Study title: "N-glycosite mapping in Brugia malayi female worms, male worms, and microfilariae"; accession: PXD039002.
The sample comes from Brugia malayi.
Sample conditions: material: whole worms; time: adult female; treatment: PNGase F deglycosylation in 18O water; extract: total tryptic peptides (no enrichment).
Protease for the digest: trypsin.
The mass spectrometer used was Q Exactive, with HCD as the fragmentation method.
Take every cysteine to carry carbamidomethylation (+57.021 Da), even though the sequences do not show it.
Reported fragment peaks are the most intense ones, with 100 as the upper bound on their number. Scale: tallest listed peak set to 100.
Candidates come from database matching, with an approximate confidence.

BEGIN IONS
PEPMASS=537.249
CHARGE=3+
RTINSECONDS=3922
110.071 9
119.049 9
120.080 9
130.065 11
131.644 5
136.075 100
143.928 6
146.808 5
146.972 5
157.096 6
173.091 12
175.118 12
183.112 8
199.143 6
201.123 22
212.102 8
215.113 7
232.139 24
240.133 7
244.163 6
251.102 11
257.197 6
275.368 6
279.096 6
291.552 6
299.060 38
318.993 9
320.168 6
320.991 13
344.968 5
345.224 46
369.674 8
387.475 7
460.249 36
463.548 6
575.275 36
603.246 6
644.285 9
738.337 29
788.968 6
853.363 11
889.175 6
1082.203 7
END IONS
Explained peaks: y1 175.12; y2 232.14; y3 345.22; y4 460.25; y5 575.28; y6 738.34; y6 2+ 369.67; y7 853.36; b2 157.10; b7 644.29; y2-NH3 215.11; internal-AT 173.09; internal-DY-CO 251.10; internal-DY 279.10; imm(Y) 136.08
First choice: VGATEADLDYDDIGR (prob. 0.99)
PTMs: none; Chemical formula: C67H104N18O28; Intensity explained: 59%; Residues whose order the peaks leave open: V1-G2, A3-D7